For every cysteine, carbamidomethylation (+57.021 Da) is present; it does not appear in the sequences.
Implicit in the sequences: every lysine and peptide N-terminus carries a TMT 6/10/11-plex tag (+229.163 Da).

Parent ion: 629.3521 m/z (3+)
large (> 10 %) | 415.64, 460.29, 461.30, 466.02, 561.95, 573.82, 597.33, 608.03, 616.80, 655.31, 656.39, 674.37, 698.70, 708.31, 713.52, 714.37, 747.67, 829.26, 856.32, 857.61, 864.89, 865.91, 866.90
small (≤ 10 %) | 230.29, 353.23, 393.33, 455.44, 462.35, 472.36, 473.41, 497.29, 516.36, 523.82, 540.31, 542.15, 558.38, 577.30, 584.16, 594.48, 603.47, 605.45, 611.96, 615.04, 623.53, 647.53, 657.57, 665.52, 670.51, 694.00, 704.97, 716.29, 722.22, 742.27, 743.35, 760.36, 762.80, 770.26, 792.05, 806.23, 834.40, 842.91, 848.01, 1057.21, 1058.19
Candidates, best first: {"YFN(deam)SVSEKPVTR": 0.98}
Molecular formula: C80[13C]8H138N18[15N]2O25; Monoisotopic mass: 1885.0351 Da; Backbone bonds with an ion: 8 of 11; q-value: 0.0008; Protein's organism: Homo sapiens; Residues the ladder does not order: V5-E7, P9-V10
Assigned peaks:
a4: 714.37
y9(2+): 616.80
b3: 655.31
b8(2+): 708.31
y5(2+): 415.64
b3 M+1: 656.39
y10(2+): 674.37
y11(2+) or b9-H2O(2+): 747.67
b11(2+): 856.32
b10(2+): 806.23
y4: 472.36
b1: 393.33
b2: 540.31
b4: 742.27
b4 M+1: 743.35
y4 M+1: 473.41

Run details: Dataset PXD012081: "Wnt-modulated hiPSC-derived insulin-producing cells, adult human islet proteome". Taxon: Homo sapiens. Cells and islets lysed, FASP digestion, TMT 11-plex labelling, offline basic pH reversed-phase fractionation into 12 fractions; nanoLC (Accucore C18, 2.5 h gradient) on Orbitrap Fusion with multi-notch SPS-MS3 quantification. The peptides come from proteins digested with trypsin. For these measurements the instrument was Orbitrap Fusion and fragmentation was done by CID. Fragment masses are of low resolution, good to about 0.5 m/z.